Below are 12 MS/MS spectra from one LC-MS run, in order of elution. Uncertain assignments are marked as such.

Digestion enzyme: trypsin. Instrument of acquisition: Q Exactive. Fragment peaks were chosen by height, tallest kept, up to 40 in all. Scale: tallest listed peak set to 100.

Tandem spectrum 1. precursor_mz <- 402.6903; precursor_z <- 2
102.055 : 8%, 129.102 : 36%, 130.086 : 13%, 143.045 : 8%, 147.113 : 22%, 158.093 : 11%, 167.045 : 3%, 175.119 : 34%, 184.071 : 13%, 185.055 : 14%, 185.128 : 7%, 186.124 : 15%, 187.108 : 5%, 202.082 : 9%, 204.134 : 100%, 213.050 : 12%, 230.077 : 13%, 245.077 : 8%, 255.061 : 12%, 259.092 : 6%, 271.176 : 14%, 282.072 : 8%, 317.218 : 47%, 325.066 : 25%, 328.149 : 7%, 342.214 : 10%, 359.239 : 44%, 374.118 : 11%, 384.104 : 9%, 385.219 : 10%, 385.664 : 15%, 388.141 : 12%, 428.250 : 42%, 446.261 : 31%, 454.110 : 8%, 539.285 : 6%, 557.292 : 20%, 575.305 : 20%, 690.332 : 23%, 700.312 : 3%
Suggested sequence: NDEELGK
Probability correct: 95%
Other candidates: none found
Elemental formula: C32H53N9O15
Peaks accounted for: [(147.113, "y1 +K"), (204.134, "y2 +G"), (317.218, "y3 +L"), (446.261, "y4 +E"), (575.305, "y5 +E"), (690.332, "y6 +D"), (230.077, "b2 +ND"), (129.102, "y1-H2O"), (130.086, "y1-NH3"), (186.124, "y2-H2O"), (187.108, "y2-NH3"), (428.250, "y4-H2O"), (557.292, "y5-H2O"), (213.050, "b2-NH3"), (202.082, "a2"), (245.077, "int DE"), (259.092, "int EE"), (374.118, "int DEE"), (102.055, "E immonium")]

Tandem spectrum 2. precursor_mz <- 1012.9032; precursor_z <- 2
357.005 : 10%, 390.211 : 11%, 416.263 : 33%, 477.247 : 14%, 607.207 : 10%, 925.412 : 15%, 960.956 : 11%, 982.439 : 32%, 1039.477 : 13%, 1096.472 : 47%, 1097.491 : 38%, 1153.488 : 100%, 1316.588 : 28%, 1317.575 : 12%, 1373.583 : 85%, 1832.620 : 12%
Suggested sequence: unidentified

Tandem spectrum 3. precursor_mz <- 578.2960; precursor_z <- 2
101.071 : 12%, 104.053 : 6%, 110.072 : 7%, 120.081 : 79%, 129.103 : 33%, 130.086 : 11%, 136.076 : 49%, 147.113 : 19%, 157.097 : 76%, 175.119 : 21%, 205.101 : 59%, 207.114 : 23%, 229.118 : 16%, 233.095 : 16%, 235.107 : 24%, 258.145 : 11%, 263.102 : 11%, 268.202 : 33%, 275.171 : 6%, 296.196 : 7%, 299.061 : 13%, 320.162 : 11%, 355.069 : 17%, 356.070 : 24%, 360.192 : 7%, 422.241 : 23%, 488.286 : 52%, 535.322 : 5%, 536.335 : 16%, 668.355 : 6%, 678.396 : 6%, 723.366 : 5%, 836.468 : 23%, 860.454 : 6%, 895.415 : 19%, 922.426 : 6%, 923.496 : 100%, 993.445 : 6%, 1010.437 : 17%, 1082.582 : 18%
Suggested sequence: TMSGTVQYLR
Probability correct: 70%
Other candidates: another sequence or form 30%
Peaks accounted for: [(175.119, "y1 +R"), (678.396, "y5"), (836.468, "y7 +GT"), (923.496, "y8 +S"), (233.095, "b2 +TM"), (205.101, "a2"), (258.145, "int GTV"), (101.071, "Q immonium"), (104.053, "M immonium"), (136.076, "Y immonium")]

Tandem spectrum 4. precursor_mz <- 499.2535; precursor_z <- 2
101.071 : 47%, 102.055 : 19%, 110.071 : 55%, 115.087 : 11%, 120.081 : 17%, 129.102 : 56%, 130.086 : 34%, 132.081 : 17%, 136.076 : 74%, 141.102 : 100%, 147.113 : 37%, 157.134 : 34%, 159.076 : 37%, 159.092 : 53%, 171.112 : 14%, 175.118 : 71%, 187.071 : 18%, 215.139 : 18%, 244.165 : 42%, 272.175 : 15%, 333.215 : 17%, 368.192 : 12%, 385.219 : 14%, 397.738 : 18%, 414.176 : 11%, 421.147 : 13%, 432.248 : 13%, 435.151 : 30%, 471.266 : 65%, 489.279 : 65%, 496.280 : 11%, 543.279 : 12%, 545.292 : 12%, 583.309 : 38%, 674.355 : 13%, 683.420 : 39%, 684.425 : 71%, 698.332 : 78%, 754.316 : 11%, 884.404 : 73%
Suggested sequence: IWDSYSVK
Probability correct: 98%
Other candidates: none found
Elemental formula: C47H68N10O14
Peaks accounted for: [(147.113, "y1 +K"), (333.215, "y3 +SV"), (496.280, "y4 +Y"), (583.309, "y5 +S"), (698.332, "y6 +D"), (884.404, "y7 +W"), (129.102, "y1-H2O"), (130.086, "y1-NH3"), (272.175, "a2"), (136.076, "Y immonium"), (159.092, "W immonium")]

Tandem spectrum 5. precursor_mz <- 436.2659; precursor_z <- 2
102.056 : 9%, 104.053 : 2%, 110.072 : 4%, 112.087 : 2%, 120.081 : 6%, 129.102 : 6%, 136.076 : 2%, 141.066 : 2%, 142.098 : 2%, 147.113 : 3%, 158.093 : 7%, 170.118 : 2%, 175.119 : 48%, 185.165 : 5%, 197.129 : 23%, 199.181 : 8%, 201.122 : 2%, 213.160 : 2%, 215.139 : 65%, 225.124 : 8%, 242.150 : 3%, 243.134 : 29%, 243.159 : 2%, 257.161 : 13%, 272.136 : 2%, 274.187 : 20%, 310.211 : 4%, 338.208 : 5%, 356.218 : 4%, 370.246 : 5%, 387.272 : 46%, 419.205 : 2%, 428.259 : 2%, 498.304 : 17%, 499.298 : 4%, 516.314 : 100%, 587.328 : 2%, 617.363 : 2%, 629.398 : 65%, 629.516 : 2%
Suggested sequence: ELIEIVR
Probability correct: 70%
Other candidates: ELLEIVR 10%; another sequence or form 20%
These differ only by I and L, which have the same mass.
Peaks accounted for (best match): [(175.119, "y1 +R"), (274.187, "y2 +V"), (387.272, "y3 +I"), (516.314, "y4 +E"), (629.398, "y5 +I"), (243.134, "b2 +EL"), (356.218, "b3 +I"), (158.093, "y1-NH3"), (257.161, "y2-NH3"), (370.246, "y3-NH3"), (498.304, "y4-H2O"), (225.124, "b2-H2O"), (338.208, "b3-H2O"), (102.056, "a1"), (215.139, "a2"), (185.165, "int IV-CO"), (213.160, "int IV"), (112.087, "R-NH3 immonium")]

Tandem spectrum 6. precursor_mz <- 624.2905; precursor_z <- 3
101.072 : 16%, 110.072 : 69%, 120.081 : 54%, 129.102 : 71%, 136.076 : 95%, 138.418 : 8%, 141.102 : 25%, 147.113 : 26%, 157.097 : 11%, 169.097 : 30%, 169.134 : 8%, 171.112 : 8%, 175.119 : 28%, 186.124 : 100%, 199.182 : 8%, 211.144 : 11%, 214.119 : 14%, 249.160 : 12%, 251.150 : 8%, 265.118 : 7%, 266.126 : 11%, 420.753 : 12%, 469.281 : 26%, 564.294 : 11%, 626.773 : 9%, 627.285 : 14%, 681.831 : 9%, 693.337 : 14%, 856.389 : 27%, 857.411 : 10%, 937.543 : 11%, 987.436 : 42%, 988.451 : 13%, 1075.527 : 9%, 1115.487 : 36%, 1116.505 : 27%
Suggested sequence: NVYEIHQMYEGGFQR
Probability correct: 98%
Other candidates: none found
Elemental formula: C83H119N23O25S
Peaks accounted for: [(175.119, "y1 +R"), (564.294, "y5"), (693.337, "y6 +E"), (856.389, "y7 +Y"), (987.436, "y8 +M"), (1115.487, "y9 +Q"), (626.773, "y10^2+ +H"), (214.119, "b2 +NV"), (186.124, "a2"), (251.150, "int IH"), (266.126, "int HQ"), (101.072, "Q immonium"), (110.072, "H immonium"), (120.081, "F immonium"), (136.076, "Y immonium")]

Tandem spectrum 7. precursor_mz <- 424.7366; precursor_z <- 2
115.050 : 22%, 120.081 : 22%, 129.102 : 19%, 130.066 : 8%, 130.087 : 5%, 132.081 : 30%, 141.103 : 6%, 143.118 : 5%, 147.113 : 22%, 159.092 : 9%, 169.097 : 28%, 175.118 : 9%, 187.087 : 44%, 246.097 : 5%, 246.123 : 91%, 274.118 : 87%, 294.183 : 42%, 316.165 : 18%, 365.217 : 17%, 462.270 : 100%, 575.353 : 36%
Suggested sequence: SWIPAFK
Probability correct: 90%
Other candidates: none found
Elemental formula: C43H61N9O9
Peaks accounted for: [(147.113, "y1 +K"), (294.183, "y2 +F"), (365.217, "y3 +A"), (462.270, "y4 +P"), (575.353, "y5 +I"), (274.118, "b2 +SW"), (129.102, "y1-H2O"), (130.087, "y1-NH3"), (246.123, "a2"), (141.103, "int PA-CO"), (169.097, "int PA"), (316.165, "int PAF"), (120.081, "F immonium"), (159.092, "W immonium")]

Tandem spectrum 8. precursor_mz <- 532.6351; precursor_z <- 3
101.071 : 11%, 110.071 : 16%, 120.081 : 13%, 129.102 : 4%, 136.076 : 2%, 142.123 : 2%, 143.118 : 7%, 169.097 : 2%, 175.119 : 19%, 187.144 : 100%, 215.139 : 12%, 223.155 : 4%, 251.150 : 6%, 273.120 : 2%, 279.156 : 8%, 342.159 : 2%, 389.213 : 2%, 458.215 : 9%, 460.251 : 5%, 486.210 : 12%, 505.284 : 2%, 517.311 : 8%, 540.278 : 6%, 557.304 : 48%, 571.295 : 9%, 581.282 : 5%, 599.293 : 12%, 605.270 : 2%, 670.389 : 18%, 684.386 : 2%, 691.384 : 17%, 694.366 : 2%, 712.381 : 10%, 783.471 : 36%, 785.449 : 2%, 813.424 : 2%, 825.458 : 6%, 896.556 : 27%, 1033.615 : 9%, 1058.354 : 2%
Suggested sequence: none found

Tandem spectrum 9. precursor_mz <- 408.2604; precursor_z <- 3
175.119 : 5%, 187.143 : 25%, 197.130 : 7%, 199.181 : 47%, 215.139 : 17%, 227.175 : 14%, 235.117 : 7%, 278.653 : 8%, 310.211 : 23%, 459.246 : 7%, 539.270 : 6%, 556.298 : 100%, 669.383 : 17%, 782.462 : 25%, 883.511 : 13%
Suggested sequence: unidentified

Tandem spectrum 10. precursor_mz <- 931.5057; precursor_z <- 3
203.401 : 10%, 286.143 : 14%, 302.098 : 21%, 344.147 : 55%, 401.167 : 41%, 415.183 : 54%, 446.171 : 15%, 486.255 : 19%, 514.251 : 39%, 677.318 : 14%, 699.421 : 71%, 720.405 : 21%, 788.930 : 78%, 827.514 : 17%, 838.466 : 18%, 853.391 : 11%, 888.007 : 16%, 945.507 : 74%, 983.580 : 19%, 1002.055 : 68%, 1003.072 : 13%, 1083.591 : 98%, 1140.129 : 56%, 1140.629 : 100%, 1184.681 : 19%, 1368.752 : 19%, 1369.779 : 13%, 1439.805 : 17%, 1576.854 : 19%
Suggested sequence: no reliable match

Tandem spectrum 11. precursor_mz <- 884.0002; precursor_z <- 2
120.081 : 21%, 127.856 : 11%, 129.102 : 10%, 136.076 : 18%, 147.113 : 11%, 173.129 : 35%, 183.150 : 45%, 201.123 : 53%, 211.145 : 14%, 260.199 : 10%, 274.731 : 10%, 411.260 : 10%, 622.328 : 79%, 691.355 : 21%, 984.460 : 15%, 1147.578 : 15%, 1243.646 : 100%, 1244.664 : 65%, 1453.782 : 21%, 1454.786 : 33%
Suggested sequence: SLLPLPGGDLLTGGTDLK
Probability correct: 90%
Other candidates: none found
Elemental formula: C79H135N19O26
Peaks accounted for: [(147.113, "y1 +K"), (260.199, "y2 +L"), (691.355, "y7"), (1243.646, "y13"), (622.328, "y13^2+"), (1453.782, "y15 +PL"), (201.123, "b2 +SL"), (411.260, "b4 +LP"), (129.102, "y1-H2O"), (173.129, "a2"), (183.150, "int LP-CO"), (211.145, "int LP"), (1454.786, "y15 iso1")]

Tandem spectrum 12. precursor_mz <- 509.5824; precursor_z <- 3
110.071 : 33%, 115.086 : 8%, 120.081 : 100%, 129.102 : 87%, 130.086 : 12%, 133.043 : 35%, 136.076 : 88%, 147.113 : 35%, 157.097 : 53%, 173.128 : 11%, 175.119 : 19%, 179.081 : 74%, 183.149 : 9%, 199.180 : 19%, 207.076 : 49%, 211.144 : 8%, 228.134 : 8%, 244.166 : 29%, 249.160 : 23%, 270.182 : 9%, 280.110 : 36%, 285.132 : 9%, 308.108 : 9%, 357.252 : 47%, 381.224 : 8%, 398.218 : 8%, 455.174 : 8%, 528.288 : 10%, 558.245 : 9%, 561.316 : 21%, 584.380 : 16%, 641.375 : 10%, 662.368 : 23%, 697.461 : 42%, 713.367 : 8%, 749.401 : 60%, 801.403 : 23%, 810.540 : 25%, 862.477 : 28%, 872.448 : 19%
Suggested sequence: C(+57.02)FFSLAC(+57.02)LFHPK
Probability correct: 99%
Other candidates: none found
Elemental formula: C72H103N17O16S2
Peaks accounted for: [(147.113, "y1 +K"), (244.166, "y2 +P"), (381.224, "y3 +H"), (528.288, "y4 +F"), (641.375, "y5 +L"), (801.403, "y6 +C(+57.02)"), (872.448, "y7 +A"), (308.108, "b2 +C(+57.02)F"), (455.174, "b3 +F"), (129.102, "y1-H2O"), (130.086, "y1-NH3"), (133.043, "a1"), (280.110, "a2"), (398.218, "int LFH"), (558.245, "int C(+57.02)LFH"), (110.071, "H immonium"), (120.081, "F immonium")]